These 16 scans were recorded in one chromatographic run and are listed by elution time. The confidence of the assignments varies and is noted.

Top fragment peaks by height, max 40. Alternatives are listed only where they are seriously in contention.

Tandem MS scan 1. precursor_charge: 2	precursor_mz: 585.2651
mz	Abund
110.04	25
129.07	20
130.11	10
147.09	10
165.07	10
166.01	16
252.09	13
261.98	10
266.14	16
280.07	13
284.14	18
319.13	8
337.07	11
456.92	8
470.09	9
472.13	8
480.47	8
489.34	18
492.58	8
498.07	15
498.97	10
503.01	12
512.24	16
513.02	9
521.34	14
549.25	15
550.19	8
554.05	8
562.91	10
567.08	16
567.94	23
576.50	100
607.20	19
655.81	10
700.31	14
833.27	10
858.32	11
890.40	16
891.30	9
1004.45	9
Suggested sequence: (fo)-HNGPEHWHK
ID confidence: good
Formula: C52H68N18O14
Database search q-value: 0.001
Explained peaks:
immonium H	110.04
y1-H2O	129.07
y1	147.09
b1	166.01
a2	252.09
b2-H2O	261.98
y2-H2O	266.14
b2	280.07
y2	284.14
b3-H2O	319.13
b3	337.07
y3	470.09
b8++	512.24
precursor-H2O++	576.50
y4	607.20
b6	700.31
y6	833.27
a7	858.32
y7	890.40
y7 13C	891.30
y8	1004.45

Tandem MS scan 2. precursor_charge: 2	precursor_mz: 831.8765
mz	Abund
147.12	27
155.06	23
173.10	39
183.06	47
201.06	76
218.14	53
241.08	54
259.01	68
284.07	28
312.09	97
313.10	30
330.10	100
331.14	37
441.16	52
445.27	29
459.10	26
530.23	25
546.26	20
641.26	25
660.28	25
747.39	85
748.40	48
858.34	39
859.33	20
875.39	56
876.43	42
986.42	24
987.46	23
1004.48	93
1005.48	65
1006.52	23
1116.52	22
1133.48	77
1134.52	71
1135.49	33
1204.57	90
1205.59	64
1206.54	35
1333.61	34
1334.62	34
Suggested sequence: Q(deam)AEEAEEQSNTNLAK
ID confidence: firm
Formula: C66H107N19O31
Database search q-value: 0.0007
Explained peaks:
y1	147.12
a2	173.10
b2-H2O	183.06
b2	201.06
y2	218.14
b3-H2O	312.09
b3	330.10
b4-H2O	441.16
y4	445.27
b4	459.10
b5	530.23
y5	546.26
b6-H2O	641.26
y6	660.28
y7	747.39
y7 13C	748.40
y8	875.39
y9-H2O or b9-NH3	986.42
y9	1004.48
y9 13C	1005.48
y10-NH3	1116.52
y10	1133.48
y11	1204.57
y11 13C	1205.59
y12	1333.61
y12 13C	1334.62

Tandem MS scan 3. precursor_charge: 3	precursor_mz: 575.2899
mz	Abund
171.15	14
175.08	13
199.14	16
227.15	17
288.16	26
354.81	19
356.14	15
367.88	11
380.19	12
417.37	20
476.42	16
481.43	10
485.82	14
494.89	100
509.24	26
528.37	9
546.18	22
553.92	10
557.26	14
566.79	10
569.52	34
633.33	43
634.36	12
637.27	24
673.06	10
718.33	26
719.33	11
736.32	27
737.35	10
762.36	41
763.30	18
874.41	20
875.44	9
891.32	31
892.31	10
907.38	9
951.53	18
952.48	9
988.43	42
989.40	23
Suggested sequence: (fo)-ITHEKVPEESEELR
ID confidence: good
Formula: C73H118N20O28
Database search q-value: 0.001
Explained peaks:
y1	175.08
y2	288.16
b3	380.19
b7++	417.37
y8-H2O++	485.82
y8++	494.89
b4	509.24
y4 or b9++	546.18
precursor-H2O+++	569.52
y5	633.33
y5 13C	634.36
b5	637.27
y11++	673.06
b6-H2O	718.33
b6	736.32
b6 13C	737.35
y6	762.36
y6 13C	763.30
y7	891.32
y7 13C	892.31
y8	988.43
y8 13C	989.40

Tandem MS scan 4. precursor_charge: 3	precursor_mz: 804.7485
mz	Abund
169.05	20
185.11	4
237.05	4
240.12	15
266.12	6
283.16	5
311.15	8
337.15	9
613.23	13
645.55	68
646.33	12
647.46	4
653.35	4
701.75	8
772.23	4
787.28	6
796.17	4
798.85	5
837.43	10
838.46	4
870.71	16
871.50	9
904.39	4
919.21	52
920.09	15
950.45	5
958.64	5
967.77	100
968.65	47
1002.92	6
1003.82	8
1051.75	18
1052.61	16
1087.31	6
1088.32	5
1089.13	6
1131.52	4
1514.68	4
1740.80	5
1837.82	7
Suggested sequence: AAPAPAPPPE(-h2o)PERPKEVEFDASK
ID confidence: speculative
Alternatives: AAPAPAPPPEPERPKEVEFD(-h2o)ASK, speculative; AAPAPAPPPEPE(-h2o)RPKEVEFDASK, speculative
The site of the modification is ambiguous.
Explained peaks for the first candidate:
b3	240.12
a4	283.16
b4	311.15
b8++	337.15
y16+++	613.23
y17+++	645.55
y11++	653.35
precursor-H2O+++	798.85
y15++	870.71
y16++	919.21
y17-H2O++	958.64
y17++	967.77
y18++	1002.92
y19++	1051.75
y20++	1087.31
y10-H2O	1131.52
y13-NH3	1514.68

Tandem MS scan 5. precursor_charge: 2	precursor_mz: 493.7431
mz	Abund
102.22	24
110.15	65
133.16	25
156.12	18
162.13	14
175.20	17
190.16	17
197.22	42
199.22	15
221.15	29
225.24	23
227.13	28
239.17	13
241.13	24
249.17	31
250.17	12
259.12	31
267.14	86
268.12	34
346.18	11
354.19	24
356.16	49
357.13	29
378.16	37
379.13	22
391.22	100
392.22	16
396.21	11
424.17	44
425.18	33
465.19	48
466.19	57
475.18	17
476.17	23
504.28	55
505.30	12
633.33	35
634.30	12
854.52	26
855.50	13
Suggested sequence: ELE(-h2o)EISER
ID confidence: speculative
Alternatives: ELE(-h2o)ELSER, speculative; E(-h2o)LEEISER, speculative
Explained peaks for the first candidate:
a1	102.22
y1	175.20
b2-H2O	225.24
b3	354.19
y3	391.22
y3 13C	392.22
b4-H2O	465.19
y4	504.28
y4 13C	505.30
y5	633.33
y5 13C	634.30

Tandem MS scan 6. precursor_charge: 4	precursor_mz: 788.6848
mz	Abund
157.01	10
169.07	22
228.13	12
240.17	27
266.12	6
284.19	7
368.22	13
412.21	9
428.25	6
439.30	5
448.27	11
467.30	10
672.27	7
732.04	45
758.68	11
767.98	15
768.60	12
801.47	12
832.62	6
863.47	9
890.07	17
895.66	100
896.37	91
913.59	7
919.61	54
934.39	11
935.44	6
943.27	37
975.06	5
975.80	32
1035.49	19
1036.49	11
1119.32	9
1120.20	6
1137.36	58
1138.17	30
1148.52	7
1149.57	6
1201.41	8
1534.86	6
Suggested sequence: VGAPAAPSVKPQQQQEPLAAVRPPLGDLSTK with an M+1 precursor
ID confidence: speculative
Alternatives: VGAPAAPSVKPQQQ(deam)QEPLAAVRPPLGDLSTK, speculative; VGAPAAPSVKPQ(deam)QQQEPLAAVRPPLGDLSTK, speculative; VGAPAAPSVKPQQ(deam)QQEPLAAVRPPLGDLSTK, speculative
Explained peaks for the first candidate:
b2	157.01
b3	228.13
a5	368.22
a6	439.30
y4	448.27
b6	467.30
y21+++	758.68
y15++	767.98
y16++	832.62
y24+++ or b26+++	863.47
y25+++	895.66
y17++	896.37
y26+++	919.61
y27+++	943.27
y21++	1137.36
y22++	1201.41
y15	1534.86

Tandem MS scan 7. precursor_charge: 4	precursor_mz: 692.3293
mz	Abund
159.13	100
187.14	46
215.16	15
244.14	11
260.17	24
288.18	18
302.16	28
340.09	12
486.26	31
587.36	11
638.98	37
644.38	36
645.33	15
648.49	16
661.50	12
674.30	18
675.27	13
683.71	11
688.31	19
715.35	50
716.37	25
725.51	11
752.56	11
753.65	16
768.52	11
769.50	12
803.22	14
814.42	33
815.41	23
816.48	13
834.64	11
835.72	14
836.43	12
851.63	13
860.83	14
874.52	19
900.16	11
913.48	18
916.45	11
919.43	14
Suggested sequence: SVDVTEKDPMTLEC(gsh)VVAGTPELK
ID confidence: good
Formula: C115H192N28O44S3
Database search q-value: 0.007
Explained peaks:
a2	159.13
b2	187.14
y2	260.17
b3	302.16
y4	486.26
y5	587.36
y6	644.38
y6 13C	645.33
y10++	661.50
y7	715.35
y7 13C	716.37
y8	814.42
y21+++	860.83
b8	874.52
y9	913.48

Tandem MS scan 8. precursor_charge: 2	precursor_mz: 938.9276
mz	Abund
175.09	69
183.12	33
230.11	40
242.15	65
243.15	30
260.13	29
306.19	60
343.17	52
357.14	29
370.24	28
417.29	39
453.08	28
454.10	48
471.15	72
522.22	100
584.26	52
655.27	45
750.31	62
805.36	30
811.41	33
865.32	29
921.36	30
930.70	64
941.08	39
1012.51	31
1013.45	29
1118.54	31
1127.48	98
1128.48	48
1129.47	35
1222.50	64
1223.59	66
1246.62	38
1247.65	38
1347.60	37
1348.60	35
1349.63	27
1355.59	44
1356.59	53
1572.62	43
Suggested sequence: E(-h2o)REEEPLFDIDSEMR
ID confidence: tentative
Alternatives: EREE(-h2o)EPLFDIDSEMR, speculative; ERE(-h2o)EEPLFDIDSEMR, speculative; EREEE(-h2o)PLFDIDSEMR, speculative
The site of the modification is ambiguous.
Explained peaks for the first candidate:
y1	175.09
y2	306.19
y4	522.22
b5	655.27
y6	750.31
y13++	805.36
y7	865.32
y8	1012.51
b9	1127.48
b9 13C	1128.48
y10	1222.50
b11	1355.59

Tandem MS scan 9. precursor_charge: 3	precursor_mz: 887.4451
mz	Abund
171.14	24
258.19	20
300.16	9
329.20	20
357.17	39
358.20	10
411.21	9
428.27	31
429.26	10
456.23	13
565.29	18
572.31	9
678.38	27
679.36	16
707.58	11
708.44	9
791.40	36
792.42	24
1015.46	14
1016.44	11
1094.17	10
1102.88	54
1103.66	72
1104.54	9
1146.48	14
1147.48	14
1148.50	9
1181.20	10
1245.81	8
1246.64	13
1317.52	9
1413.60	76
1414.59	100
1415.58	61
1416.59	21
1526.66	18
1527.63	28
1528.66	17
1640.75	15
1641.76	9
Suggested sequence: VAEGVPTTQHLLPGLMEGQEYSFR with an M+1 precursor
ID confidence: fair
Alternatives: VAEGVPTTQHLLPGLMEGQ(deam)EYSFR, speculative
The 1 Da shift has two readings: isotope or deamidation.
Explained peaks for the first candidate:
b2	171.14
b3	300.16
a4	329.20
b4	357.17
b4 13C	358.20
a5	428.27
b5	456.23
y4	572.31
y12++	707.58
y8	1015.46
y8 13C	1016.44
y19++	1102.88
y9	1146.48
b12	1246.64
y12	1413.60
y13	1526.66

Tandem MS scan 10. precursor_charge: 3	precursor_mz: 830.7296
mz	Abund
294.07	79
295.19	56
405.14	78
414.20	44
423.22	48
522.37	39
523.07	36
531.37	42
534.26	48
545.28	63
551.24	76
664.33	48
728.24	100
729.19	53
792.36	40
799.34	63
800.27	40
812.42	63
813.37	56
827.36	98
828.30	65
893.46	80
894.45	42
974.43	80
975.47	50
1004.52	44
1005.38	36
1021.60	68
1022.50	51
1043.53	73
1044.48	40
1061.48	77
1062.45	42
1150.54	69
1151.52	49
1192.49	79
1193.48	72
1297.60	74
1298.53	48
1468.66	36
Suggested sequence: RAGGANSNVFSMFEQ(deam)TQIQEFK
ID confidence: fair
Alternatives: RAGGANSN(deam)VFSMFEQTQIQEFK, speculative; RAGGANSNVFSMFEQTQ(deam)IQEFK, speculative; RAGGAN(deam)SNVFSMFEQTQIQEFK, speculative
The site of the modification is ambiguous.
Explained peaks for the first candidate:
y2	294.07
b9++	414.20
y3	423.22
b11++	531.37
y4	551.24
y5	664.33
b8	728.24
b8 13C	729.19
y6	792.36
b15++	799.34
b9	827.36
b9 13C	828.30
y7	893.46
y7 13C	894.45
b10	974.43
b10 13C	975.47
y8	1022.50
b11	1061.48
b11 13C	1062.45
y9	1151.52
b12	1192.49
b12 13C	1193.48
b14	1468.66

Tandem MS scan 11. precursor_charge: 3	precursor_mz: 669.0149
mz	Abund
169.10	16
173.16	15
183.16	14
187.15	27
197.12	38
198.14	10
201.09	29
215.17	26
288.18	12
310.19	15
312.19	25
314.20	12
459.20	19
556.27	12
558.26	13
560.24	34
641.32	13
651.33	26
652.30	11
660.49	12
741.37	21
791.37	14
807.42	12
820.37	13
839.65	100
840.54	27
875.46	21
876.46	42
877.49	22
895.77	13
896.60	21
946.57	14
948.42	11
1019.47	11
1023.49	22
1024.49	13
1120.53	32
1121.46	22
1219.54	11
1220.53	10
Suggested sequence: ITLPVDFVTADKFD(-h2o)ENAK
ID confidence: tentative
Alternatives: ITLPVDFVTADKFDE(-h2o)NAK, speculative; ITLPVDFVTAD(-h2o)KFDENAK, speculative
The site of the modification is ambiguous.
Explained peaks for the first candidate:
a2	187.15
b2-H2O	197.12
y2-NH3	201.09
b2	215.17
b3-H2O	310.19
y3-H2O	314.20
y5	558.26
y15+++	560.24
b12++	651.33
y13++	741.37
y14++	791.37
y15++	839.65
y16++	895.77
y17++	946.57
y8	948.42
y9	1019.47
y10	1120.53
y10 13C	1121.46
y11	1219.54
y11 13C	1220.53

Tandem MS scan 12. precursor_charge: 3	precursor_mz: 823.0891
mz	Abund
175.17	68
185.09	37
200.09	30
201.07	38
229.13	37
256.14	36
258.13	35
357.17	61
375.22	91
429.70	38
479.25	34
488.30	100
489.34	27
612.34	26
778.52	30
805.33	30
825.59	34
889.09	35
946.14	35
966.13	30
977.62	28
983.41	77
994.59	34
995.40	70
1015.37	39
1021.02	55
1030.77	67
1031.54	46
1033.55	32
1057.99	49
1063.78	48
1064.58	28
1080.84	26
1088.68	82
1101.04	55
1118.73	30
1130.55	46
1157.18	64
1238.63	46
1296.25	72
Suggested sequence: DILHPPEVELDVTC(triox)RDVITVR
ID confidence: speculative
Explained peaks:
y1	175.17
a2	201.07
b2	229.13
y2-H2O	256.14
y3	375.22
b4	479.25
y4	488.30
y4 13C	489.34
b14++	805.33
y17++	995.40
y18++	1063.78
b19-H2O++	1088.68

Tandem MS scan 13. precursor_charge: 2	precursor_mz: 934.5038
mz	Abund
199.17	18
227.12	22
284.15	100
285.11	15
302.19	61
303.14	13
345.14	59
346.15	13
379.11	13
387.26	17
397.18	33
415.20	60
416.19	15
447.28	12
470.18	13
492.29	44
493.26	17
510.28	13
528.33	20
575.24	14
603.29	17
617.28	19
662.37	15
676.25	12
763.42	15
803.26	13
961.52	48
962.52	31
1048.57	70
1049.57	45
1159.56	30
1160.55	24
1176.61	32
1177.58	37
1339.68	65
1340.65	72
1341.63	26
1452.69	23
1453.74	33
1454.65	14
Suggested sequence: STLLLYQ(deam)SPTTGLFPTK
ID confidence: good
Formula: C87H138N18O27
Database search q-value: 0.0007
Explained peaks:
b3-H2O	284.15
b3	302.19
y3	345.14
a4	387.26
b4-H2O	397.18
b4	415.20
b4 13C	416.19
y4	492.29
y4 13C	493.26
b5-H2O	510.28
b5	528.33
y6	662.37
y7	763.42
b7-NH3	803.26
y9	961.52
y9 13C	962.52
y10	1048.57
y10 13C	1049.57
y11-H2O	1159.56
y11	1177.58
y12	1340.65
y12 13C	1341.63
y13	1453.74
y13 13C	1454.65

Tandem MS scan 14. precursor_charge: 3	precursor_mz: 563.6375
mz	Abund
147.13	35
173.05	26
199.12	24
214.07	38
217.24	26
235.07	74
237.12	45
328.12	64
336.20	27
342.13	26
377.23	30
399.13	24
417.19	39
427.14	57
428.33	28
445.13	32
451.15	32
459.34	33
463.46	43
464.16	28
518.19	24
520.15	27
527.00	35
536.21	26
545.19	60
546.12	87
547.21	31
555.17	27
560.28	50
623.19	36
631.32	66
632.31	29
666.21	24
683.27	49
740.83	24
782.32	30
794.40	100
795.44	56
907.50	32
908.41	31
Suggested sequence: (fo)-GQNVQQVIYATGALAK
ID confidence: good
Formula: C74H121N21O24
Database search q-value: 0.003
Explained peaks:
y1	147.13
b2	214.07
b3	328.12
b6++	342.13
a4	399.13
b4	427.14
y5	459.34
b5	555.17
y6	560.28
y7	631.32
y7 13C	632.31
b6-NH3	666.21
b6	683.27
b7	782.32
y8	794.40
y8 13C	795.44
y9	907.50

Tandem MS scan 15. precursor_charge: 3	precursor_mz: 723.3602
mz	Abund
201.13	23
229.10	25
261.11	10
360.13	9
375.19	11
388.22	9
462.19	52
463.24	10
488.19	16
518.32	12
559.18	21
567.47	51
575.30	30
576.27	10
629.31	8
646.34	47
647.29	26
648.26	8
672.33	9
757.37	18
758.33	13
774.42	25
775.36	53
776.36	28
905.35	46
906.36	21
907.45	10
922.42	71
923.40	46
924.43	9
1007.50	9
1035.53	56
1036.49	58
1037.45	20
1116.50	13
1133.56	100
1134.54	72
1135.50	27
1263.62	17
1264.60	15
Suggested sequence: unassigned

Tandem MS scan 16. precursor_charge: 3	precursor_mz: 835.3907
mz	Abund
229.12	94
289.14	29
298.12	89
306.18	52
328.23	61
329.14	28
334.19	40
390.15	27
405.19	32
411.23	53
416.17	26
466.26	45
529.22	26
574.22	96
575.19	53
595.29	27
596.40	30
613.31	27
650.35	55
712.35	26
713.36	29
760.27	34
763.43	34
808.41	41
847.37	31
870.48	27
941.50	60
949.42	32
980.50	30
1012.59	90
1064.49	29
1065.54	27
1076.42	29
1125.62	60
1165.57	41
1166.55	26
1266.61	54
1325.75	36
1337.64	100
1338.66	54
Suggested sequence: NNVATLVFNQVDINDSGEYIC(triox)K
ID confidence: good
Formula: C106H166N28O40S
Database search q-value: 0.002
Explained peaks:
b2	229.12
y2	298.12
b3	328.23
y3	411.23
y4	574.22
b6-H2O or y10++	595.29
b6	613.31
b7	712.35
y6	760.27
y7	847.37
y9	1076.42

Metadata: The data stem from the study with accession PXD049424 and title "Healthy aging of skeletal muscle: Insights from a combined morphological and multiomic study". This sample is of Homo sapiens origin. The digest was prepared with trypsin. Mass spectrometer Orbitrap Fusion Lumos, fragmentation HCD. Fragment tolerance: 0.5 m/z.